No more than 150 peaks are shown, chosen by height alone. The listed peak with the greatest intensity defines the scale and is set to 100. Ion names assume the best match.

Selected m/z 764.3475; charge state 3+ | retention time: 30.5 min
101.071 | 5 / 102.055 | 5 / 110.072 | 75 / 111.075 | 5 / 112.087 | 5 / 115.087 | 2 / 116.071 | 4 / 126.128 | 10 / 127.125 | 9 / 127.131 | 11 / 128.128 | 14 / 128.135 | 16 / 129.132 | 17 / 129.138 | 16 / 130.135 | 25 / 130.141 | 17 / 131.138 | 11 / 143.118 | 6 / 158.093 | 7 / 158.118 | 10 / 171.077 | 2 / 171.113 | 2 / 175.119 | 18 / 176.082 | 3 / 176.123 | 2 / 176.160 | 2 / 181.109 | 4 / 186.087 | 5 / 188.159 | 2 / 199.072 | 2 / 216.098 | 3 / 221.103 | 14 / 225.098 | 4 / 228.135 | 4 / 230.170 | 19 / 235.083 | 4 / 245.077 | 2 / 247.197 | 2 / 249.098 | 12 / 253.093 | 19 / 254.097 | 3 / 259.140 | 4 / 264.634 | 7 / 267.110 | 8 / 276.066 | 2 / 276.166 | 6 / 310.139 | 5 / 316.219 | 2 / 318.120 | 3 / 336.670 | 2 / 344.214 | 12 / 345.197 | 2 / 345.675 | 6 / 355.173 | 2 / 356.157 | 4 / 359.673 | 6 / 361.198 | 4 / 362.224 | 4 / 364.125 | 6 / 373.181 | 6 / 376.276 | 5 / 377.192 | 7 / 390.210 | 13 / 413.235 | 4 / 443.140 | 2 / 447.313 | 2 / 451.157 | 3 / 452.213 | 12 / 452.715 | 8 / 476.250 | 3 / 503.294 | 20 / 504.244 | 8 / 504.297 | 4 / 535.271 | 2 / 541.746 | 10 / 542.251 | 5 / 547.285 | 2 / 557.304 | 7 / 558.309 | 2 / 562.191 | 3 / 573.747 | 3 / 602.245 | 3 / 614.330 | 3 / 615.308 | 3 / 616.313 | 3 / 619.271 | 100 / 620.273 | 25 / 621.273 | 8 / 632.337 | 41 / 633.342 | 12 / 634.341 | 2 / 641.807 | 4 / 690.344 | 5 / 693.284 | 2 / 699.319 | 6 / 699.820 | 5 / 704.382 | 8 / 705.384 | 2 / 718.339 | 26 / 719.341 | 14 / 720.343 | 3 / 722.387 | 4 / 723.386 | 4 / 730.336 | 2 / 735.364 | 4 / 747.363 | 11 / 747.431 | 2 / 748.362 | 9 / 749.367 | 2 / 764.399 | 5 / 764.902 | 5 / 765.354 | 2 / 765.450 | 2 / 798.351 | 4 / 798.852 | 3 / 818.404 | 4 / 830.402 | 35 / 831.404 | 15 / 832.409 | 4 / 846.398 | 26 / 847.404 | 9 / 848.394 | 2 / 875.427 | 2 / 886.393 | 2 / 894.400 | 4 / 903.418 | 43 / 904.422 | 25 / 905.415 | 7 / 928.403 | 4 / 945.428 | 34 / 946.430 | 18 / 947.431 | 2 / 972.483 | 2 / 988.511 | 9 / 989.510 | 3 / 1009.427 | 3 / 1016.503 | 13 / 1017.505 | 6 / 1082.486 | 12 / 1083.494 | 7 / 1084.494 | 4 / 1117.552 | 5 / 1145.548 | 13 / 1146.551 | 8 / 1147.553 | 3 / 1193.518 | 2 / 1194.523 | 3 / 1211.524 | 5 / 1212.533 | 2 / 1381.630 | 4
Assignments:
175.12: y1+
276.17: y2+
390.21: y3+
503.29: y4+
632.34: y5+
747.36: y6+
894.40: y7+
1009.43: y8+
573.75: y9++
344.21: b1+
504.24: b2+
619.27: b3+
718.34: b4+
846.40: b5+
903.42: b6+
1016.50: b7+
1145.55: b8+
641.81: b9++
699.32: b10++
158.09: y1-NH3+
259.14: y2-NH3+
373.18: y3-NH3+
614.33: y5-H2O+
615.31: y5-NH3+
730.34: y6-NH3+
830.40: y7-CH4SO+
945.43: y8-CH4SO+
1082.49: y9-CH4SO+
541.75: y9-CH4SO++
1211.52: y10-CH4SO+
1381.63: y12-CH4SO+
602.25: b3-NH3+
886.39: b6-NH3+
316.22: a1+
476.25: a2+
690.34: a4+
818.40: a5+
875.43: a6+
988.51: a7+
1117.55: a8+
143.12: internal GL-CO
171.11: internal GL
186.09: internal QG
216.10: internal NT
225.10: internal HD-CO
228.14: internal VQ
245.08: internal DE
249.10: internal EH-H2O
253.09: internal HD
267.11: internal EH
276.07: internal C[Carbamidomethyl]D
101.07: Q immonium
102.06: E immonium
110.07: H immonium
112.09: R-NH3 immonium
230.17: tag ion
126.13: reporter ion
127.13: reporter ion
127.13: reporter ion
128.13: reporter ion
128.14: reporter ion
129.13: reporter ion
129.14: reporter ion
130.14: reporter ion
130.14: reporter ion
131.14: reporter ion
111.08: H immonium isotope
176.12: y1+ isotope
254.10: internal HD isotope
504.30: y4+ isotope
542.25: y9-CH4SO++ isotope
620.27: b3+ isotope
621.27: b3+ 2nd isotope
633.34: y5+ isotope
634.34: y5+ 2nd isotope
699.82: b10++ isotope
719.34: b4+ isotope
720.34: b4+ 2nd isotope
748.36: y6+ isotope
749.37: y6+ 2nd isotope
831.40: y7-CH4SO+ isotope
832.41: y7-CH4SO+ 2nd isotope
847.40: b5+ isotope
904.42: b6+ isotope
946.43: y8-CH4SO+ isotope
947.43: y8-CH4SO+ 2nd isotope
989.51: a7+ isotope
1017.51: b7+ isotope
1083.49: y9-CH4SO+ isotope
1084.49: y9-CH4SO+ 2nd isotope
1146.55: b8+ isotope
1147.55: b8+ 2nd isotope
1212.53: y10-CH4SO+ isotope
Call: [TMT6plex]-NC[Carbamidomethyl]DVQGLEHDM[Oxidation]DEINTR (99%)
Molecular formula: C88[13C]4H148N27[15N]O36S2
Monoisotopic mass: 2290.0157 Da
Precursor error: +2.2 ppm
Intensity explained: 82%
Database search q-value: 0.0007
Species: Mus musculus

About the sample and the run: Sample species: Mus musculus. Experimental condition: strain: C57BL/6 background; material: tibialis anterior muscle; health: mixed: healthy and Duchenne muscular dystrophy models; time: 80 weeks of age; multiplexed genotypes: wild type, mdx, mdx52 (3 mice each); fraction: IEF fraction 20. Enzyme used for proteolysis: trypsin. The measurements used Q Exactive as the mass spectrometer and HCD for fragmentation.